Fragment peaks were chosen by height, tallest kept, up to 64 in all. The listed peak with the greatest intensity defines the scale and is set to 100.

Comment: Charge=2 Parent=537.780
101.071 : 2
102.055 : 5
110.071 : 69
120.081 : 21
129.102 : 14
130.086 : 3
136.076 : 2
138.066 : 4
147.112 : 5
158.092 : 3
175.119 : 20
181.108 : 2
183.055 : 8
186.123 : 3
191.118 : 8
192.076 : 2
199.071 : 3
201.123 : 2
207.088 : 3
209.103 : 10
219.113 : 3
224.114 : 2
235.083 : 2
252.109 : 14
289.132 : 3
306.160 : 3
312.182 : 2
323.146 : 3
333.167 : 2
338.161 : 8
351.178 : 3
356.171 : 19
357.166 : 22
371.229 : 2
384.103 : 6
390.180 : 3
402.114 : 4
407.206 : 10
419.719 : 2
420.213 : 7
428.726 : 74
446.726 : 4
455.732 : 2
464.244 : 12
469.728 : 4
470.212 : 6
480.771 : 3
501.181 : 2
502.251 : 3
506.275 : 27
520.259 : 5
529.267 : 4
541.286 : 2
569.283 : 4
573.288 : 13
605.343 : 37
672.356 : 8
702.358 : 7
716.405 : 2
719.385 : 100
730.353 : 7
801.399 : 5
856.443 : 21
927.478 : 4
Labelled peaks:
175.119: y1
306.160: y2
407.206: y3
506.275: y4
605.343: y5
719.385: y6
856.443: y7
428.726: y7++
927.478: y8
464.244: y8++
219.113: b2
356.171: b3
470.212: b4
569.283: b5
158.092: y1-NH3
289.132: y2-NH3
390.180: y3-NH3
702.358: y6-NH3
419.719: y7-H2O++
420.213: y7-NH3++
455.732: y8-NH3++
338.161: b3-H2O
191.118: a2
541.286: a5
529.267: precursor-NH3++
181.108: AH-CO internal
201.123: VT internal
209.103: AH internal
224.114: HN-CO internal
252.109: HN internal
323.146: AHN internal
351.178: HNV internal
110.071: imm(H)
120.081: imm(F)
Peptide call: FAHNVVTMR
Probability: 0.99
Alternative assignments: nothing close
Modified residues: none; Monoisotopic mass: 1073.5440 Da; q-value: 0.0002; From protein: Inter-alpha-trypsin inhibitor heavy chain H3 (ITIH3, Q06033); Protein's organism: Homo sapiens; Precursor neutral mass: 1073.545 Da

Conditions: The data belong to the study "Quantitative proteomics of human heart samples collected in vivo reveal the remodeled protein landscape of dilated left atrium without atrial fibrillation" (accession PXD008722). Sample organism: Homo sapiens. Sample conditions: material: right atrium biopsy; clinical group: mitral valve regurgitation; fraction: 1. Protein digestion was performed with trypsin. Measured on Q Exactive (HCD).